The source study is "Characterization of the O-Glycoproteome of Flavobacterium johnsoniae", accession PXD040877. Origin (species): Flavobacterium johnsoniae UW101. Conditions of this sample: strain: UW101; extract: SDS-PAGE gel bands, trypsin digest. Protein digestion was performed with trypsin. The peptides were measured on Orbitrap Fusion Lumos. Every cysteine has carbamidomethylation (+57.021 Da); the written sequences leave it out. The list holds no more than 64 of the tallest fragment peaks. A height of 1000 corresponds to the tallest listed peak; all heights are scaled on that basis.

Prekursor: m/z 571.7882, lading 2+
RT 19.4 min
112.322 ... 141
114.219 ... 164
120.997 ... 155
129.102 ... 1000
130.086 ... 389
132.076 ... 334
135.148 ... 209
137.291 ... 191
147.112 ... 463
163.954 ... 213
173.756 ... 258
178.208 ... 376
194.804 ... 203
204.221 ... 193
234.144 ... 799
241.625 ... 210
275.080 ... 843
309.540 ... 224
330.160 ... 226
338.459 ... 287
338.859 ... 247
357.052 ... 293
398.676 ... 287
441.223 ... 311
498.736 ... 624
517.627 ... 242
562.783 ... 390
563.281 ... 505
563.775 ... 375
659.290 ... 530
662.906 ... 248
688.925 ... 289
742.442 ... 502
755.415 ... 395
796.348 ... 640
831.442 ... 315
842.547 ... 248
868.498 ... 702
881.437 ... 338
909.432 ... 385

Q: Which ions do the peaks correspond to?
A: 129.102 y1-H2O+; 130.086 y1-NH3+; 147.112 y1+; 234.144 y2+; 275.080 b2+; 398.676 b6++; 498.736 b8++; 562.783 p-H2O++; 563.281 p-NH3++; 659.290 b5+; 755.415 y6+; 796.348 b6+; 868.498 y7+; 881.437 a7+; 909.432 b7+

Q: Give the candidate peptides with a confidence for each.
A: NCIDRHLSK
Estimated probability: 95%
Also possible: none in contention

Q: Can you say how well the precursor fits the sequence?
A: The mass error is -3.8 ppm, as the calculated m/z is 571.7904.

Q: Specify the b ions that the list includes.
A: b2, b5, b6, b7 and b8.

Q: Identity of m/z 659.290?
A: Peak m/z 659.290 -> b5+: the first 5 residues (NCIDR), charge 1+.